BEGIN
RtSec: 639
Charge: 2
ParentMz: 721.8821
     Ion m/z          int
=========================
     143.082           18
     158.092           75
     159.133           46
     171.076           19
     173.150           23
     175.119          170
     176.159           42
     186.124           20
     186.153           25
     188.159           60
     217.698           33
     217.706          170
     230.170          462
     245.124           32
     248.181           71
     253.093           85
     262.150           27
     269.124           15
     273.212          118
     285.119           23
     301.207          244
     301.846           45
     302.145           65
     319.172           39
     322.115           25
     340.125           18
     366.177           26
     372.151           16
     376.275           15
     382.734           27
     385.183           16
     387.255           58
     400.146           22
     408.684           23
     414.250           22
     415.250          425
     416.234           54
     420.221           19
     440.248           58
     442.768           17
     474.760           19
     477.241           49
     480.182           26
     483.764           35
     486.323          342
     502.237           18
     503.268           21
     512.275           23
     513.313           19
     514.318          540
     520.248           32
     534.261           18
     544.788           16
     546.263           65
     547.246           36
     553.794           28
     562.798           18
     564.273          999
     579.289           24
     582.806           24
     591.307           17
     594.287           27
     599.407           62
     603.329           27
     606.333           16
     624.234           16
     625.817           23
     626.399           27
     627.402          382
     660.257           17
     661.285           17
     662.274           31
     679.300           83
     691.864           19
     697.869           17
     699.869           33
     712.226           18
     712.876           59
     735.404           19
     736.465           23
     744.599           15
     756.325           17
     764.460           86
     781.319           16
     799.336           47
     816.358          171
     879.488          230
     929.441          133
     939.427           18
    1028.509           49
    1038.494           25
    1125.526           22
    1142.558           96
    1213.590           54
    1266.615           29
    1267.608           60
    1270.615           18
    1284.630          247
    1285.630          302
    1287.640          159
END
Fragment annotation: y6 (564.273), b3 (514.318), whole tag (230.170), b2 (415.250), b4 (627.402), a3 (486.323), b1 (301.207), b6 (879.488), y8 (816.358), y1 (175.119), y9 (929.441), a1 (273.212), y11 (1142.558), b5 (764.460), internal HD (253.093), y7 (679.300), y1-NH3 (158.092), y6-H2O (546.263), y3-NH3 (302.145), a4 (599.407), p-H2O²⁺ (712.876), a2 (387.255), b6²⁺ (440.248), y10 (1028.509), y5 (477.241), y8-NH3 (799.336), y3 (319.172), y6-NH3 (547.246), b7²⁺ (483.764), y2-NH3 (245.124), y7-NH3 (662.274), b9-H2O²⁺ (553.794), y2 (262.150), internal IHD (366.177), internal HDS-H2O (322.115), b8²⁺ (512.275), a5 (736.465), y8²⁺ (408.684), b11-H2O²⁺ (625.817), y11-NH3 (1125.526), b8-H2O²⁺ (503.268), y4 (420.221), b7-H2O²⁺ (474.760), internal HDS (340.125), b9²⁺ (562.798), b10²⁺ (591.307), y7-H2O (661.285)
Proposed sequence: [TMT6plex]-ANVIHDSGTGSR, 0.99
Modifications: a TMT 6/10/11-plex tag on the N-terminus | Calculated monoisotopic mass: 1441.7476 Da | Cleavages seen: 11 of 11 | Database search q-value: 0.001 | Protein match: Hemocyanin type 1 (A0A7R6RYX0) | Measured neutral mass: 1441.750 Da | Order not shown by the fragments: none

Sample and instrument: Sample origin: Haliotis discus hannai. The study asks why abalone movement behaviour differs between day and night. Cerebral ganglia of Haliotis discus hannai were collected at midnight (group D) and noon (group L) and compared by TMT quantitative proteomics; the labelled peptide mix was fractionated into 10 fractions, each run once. Ganglia lysed in urea/SDS buffer, trypsin digested, desalted, TMT 10-plex labelled, high-pH C18 fractionated into 10 fractions; EASY-nLC 1200 with Q Exactive HF-X, positive DDA, top-40 HCD. Conditions of this sample: run type: fraction series; material: cerebral ganglion; time of day: 00:00 (group D) and 12:00 (group L) mixed in TMT set. Digested with trypsin. Method used for fragmentation: HCD.